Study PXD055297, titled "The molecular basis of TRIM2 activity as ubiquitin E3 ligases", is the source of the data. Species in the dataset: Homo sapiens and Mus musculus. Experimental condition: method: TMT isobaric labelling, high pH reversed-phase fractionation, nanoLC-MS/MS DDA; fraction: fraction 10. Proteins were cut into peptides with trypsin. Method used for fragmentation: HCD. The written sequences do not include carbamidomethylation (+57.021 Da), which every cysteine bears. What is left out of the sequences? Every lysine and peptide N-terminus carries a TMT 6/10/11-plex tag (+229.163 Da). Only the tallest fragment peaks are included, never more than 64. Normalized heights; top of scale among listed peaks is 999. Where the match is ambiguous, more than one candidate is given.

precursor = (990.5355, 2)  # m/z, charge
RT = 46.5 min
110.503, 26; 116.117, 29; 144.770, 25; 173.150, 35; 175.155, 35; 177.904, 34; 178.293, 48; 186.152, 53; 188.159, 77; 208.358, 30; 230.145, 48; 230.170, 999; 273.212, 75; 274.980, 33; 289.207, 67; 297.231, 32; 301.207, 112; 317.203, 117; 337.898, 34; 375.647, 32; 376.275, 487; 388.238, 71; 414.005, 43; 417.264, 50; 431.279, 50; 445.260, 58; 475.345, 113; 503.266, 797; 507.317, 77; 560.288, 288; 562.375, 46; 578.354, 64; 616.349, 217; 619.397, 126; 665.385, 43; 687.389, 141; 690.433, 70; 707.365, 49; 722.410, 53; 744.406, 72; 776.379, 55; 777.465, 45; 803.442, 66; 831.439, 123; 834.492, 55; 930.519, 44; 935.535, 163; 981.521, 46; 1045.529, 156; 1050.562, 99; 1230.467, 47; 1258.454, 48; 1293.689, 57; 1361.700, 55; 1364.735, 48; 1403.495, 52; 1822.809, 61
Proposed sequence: ASDLAGSVDTGSAGSVK (99%)
Calculated monoisotopic mass: 1979.0577 Da | Precursor error: -0.6 ppm | Matched intensity: 70% | Observed mass: 1979.056 Da
Peak identities:
  376.28 y1
  475.35 y2
  562.38 y3
  619.40 y4
  690.43 y5
  777.47 y6
  834.49 y7
  935.54 y8
  1050.56 y9
  1293.69 y12
  1364.74 y13
  301.21 b1
  388.24 b2
  503.27 b3
  616.35 b4
  687.39 b5
  744.41 b6
  831.44 b7
  930.52 b8
  1045.53 b9
  273.21 a1
  803.44 a7
  981.52 p-H2O++
  230.17 tag ion